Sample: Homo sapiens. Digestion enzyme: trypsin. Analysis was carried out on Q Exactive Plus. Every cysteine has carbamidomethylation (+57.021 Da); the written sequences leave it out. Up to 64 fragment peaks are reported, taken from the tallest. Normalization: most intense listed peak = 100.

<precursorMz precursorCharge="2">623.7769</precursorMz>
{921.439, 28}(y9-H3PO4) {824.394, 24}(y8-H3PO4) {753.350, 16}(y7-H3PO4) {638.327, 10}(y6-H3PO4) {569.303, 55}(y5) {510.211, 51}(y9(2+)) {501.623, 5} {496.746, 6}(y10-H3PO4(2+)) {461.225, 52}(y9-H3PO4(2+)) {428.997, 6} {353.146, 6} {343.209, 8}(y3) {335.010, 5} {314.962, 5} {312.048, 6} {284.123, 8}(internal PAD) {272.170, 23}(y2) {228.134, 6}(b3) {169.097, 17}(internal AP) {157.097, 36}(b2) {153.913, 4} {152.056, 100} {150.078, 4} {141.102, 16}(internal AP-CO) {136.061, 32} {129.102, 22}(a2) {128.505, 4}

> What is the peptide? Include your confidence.
GVAPADS(+79.97)PEAPR
Est. probability: 0.99

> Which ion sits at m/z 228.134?
mz=228.134; ion=b3; description=the first 3 residues (GVA), charge 1+